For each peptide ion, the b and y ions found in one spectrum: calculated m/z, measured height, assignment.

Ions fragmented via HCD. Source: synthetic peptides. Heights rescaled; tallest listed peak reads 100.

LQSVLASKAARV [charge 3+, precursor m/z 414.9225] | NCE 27
<peaks>
mass:118.086 | abundance:20 | id:y1+
mass:242.150 | abundance:21 | id:b2+
mass:345.224 | abundance:12 | id:y3+
mass:351.716 | abundance:11 | id:y7++
mass:408.259 | abundance:40 | id:y8++
mass:416.262 | abundance:17 | id:y4+
mass:457.793 | abundance:10 | id:y9++
mass:501.309 | abundance:100 | id:y10++
mass:544.357 | abundance:11 | id:y5+
mass:565.338 | abundance:35 | id:y11++
mass:631.389 | abundance:22 | id:y6+
mass:702.426 | abundance:31 | id:y7+
mass:815.510 | abundance:18 | id:y8+
</peaks>

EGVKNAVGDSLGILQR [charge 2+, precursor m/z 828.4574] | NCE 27
<peaks>
mass:175.119 | abundance:14 | id:y1+
mass:187.071 | abundance:10 | id:b2+
mass:286.140 | abundance:10 | id:b3+
mass:303.178 | abundance:10 | id:y2+
mass:414.235 | abundance:5 | id:b4+
mass:416.262 | abundance:19 | id:y3+
mass:528.278 | abundance:14 | id:b5+
mass:586.367 | abundance:19 | id:y5+
mass:599.315 | abundance:19 | id:b6+
mass:677.372 | abundance:5 | id:b14++
mass:685.891 | abundance:48 | id:y13++
mass:698.383 | abundance:19 | id:b7+
mass:699.451 | abundance:10 | id:y6+
mass:735.425 | abundance:5 | id:y14++
mass:763.936 | abundance:14 | id:y15++
mass:786.483 | abundance:48 | id:y7+
mass:870.432 | abundance:10 | id:b9+
mass:901.510 | abundance:14 | id:y8+
mass:958.532 | abundance:100 | id:y9+
mass:1057.600 | abundance:48 | id:y10+
mass:1128.637 | abundance:43 | id:y11+
mass:1242.680 | abundance:62 | id:y12+
mass:1370.775 | abundance:5 | id:y13+
</peaks>

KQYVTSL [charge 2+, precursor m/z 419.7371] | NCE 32
<peaks>
mass:132.102 | abundance:100 | id:y1+
mass:219.134 | abundance:86 | id:y2+
mass:257.161 | abundance:11 | id:b2+
mass:310.674 | abundance:2 | id:b5++
mass:320.182 | abundance:5 | id:y3+
mass:420.224 | abundance:29 | id:b3+
mass:519.293 | abundance:21 | id:b4+
mass:620.340 | abundance:12 | id:b5+
mass:707.372 | abundance:11 | id:b6+
</peaks>

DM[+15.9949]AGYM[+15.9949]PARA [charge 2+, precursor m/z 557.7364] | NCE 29
<peaks>
mass:246.156 | abundance:9 | id:y2+
mass:263.070 | abundance:85 | id:b2+
mass:281.144 | abundance:1 | id:y5++
mass:317.193 | abundance:2 | id:y3+
mass:334.107 | abundance:26 | id:b3+
mass:362.676 | abundance:3 | id:y6++
mass:391.128 | abundance:15 | id:b4+
mass:391.187 | abundance:1 | id:y7++
mass:414.246 | abundance:77 | id:y4+
mass:426.705 | abundance:7 | id:y8++
mass:500.223 | abundance:6 | id:y9++
mass:513.213 | abundance:4 | id:b9++
mass:554.192 | abundance:8 | id:b5+
mass:561.281 | abundance:35 | id:y5+
mass:701.227 | abundance:8 | id:b6+
mass:724.345 | abundance:26 | id:y6+
mass:781.366 | abundance:75 | id:y7+
mass:852.403 | abundance:100 | id:y8+
</peaks>

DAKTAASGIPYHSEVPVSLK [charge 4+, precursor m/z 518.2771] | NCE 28
<peaks>
mass:147.113 | abundance:4 | id:y1+
mass:187.071 | abundance:1 | id:b2+
mass:260.197 | abundance:2 | id:y2+
mass:272.179 | abundance:5 | id:y5++
mass:347.229 | abundance:4 | id:y3+
mass:351.674 | abundance:2 | id:b8++
mass:416.214 | abundance:1 | id:b4+
mass:419.228 | abundance:10 | id:y11+++
mass:487.251 | abundance:7 | id:b5+
mass:498.280 | abundance:30 | id:y9++
mass:543.350 | abundance:13 | id:y5+
mass:558.288 | abundance:7 | id:b6+
mass:579.811 | abundance:7 | id:y10++
mass:628.338 | abundance:100 | id:y11++
mass:642.419 | abundance:3 | id:y6+
mass:645.320 | abundance:2 | id:b7+
mass:684.880 | abundance:3 | id:y12++
mass:702.342 | abundance:37 | id:b8+
mass:756.906 | abundance:5 | id:y14++
mass:771.461 | abundance:3 | id:y7+
mass:815.426 | abundance:2 | id:b9+
mass:858.493 | abundance:14 | id:y8+
mass:995.552 | abundance:7 | id:y9+
</peaks>

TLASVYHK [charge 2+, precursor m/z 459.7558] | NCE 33
<peaks>
mass:147.113 | abundance:15 | id:y1+
mass:215.139 | abundance:40 | id:b2+
mass:284.172 | abundance:44 | id:y2+
mass:286.176 | abundance:4 | id:b3+
mass:317.171 | abundance:2 | id:y5++
mass:352.690 | abundance:3 | id:y6++
mass:409.232 | abundance:1 | id:y7++
mass:447.235 | abundance:23 | id:y3+
mass:546.303 | abundance:8 | id:y4+
mass:633.336 | abundance:30 | id:y5+
mass:704.373 | abundance:100 | id:y6+
mass:817.457 | abundance:6 | id:y7+
</peaks>

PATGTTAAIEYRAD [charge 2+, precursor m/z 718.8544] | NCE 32
<peaks>
mass:169.097 | abundance:100 | id:b2+
mass:205.082 | abundance:1 | id:y2+
mass:270.145 | abundance:48 | id:b3+
mass:327.166 | abundance:17 | id:b4+
mass:361.183 | abundance:10 | id:y3+
mass:428.214 | abundance:14 | id:b5+
mass:524.246 | abundance:49 | id:y4+
mass:529.262 | abundance:5 | id:b6+
mass:600.299 | abundance:6 | id:b7+
mass:616.817 | abundance:9 | id:b12++
mass:634.810 | abundance:2 | id:y12++
mass:652.336 | abundance:7 | id:b13++
mass:653.289 | abundance:47 | id:y5+
mass:670.328 | abundance:1 | id:y13++
mass:671.336 | abundance:8 | id:b8+
mass:766.373 | abundance:48 | id:y6+
mass:784.420 | abundance:3 | id:b9+
mass:837.410 | abundance:78 | id:y7+
mass:908.447 | abundance:67 | id:y8+
mass:913.463 | abundance:3 | id:b10+
mass:1009.495 | abundance:76 | id:y9+
mass:1110.543 | abundance:31 | id:y10+
mass:1167.564 | abundance:60 | id:y11+
mass:1232.627 | abundance:1 | id:b12+
mass:1268.612 | abundance:88 | id:y12+
mass:1339.649 | abundance:32 | id:y13+
</peaks>